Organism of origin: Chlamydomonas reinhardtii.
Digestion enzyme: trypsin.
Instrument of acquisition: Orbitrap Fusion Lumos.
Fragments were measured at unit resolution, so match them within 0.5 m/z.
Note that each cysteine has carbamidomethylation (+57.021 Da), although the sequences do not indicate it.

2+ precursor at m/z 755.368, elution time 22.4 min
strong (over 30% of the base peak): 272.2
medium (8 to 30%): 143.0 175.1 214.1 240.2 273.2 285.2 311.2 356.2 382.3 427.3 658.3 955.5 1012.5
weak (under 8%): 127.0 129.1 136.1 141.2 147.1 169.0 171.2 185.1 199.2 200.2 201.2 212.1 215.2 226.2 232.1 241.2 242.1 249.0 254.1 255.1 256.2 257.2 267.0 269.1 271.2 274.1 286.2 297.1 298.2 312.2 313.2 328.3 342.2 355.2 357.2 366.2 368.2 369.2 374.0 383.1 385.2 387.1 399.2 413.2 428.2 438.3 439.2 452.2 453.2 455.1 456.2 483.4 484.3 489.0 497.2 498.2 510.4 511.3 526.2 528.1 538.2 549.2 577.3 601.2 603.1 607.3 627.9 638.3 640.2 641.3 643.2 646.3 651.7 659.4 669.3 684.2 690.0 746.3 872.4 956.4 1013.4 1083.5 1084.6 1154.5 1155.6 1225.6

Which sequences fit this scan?
AAAAAAAGPAEPSSDPR
Posterior probability: 99%

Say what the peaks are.
b2	143.0
y1	175.1
b3	214.1
y2-NH3	255.1
a4	257.2
y2	272.2
b4	285.2
a5	328.3
b5	356.2
b5 isotope	357.2
a6	399.2
b6	427.3
b6 isotope	428.2
y6-NH3	641.3
y6	658.3
y6 isotope	659.4
y9	955.5
y9 isotope	956.4
y10	1012.5
y10 isotope	1013.4
y11	1083.5
y11 isotope	1084.6
y12	1154.5
y12 isotope	1155.6
y13	1225.6

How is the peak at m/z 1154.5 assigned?
The m/z 1154.5 peak is y12, meaning the last 12 residues (AAGPAEPSSDPR), charge 1+.

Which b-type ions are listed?
b2, b3, b4, b5 and b6.

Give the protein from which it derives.
Uncharacterized protein (CHLRE_09g389150v5, A0A2K3DDM6), residues 432 to 448.

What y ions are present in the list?
y1, y2, y6, y9, y10, y11, y12 and y13.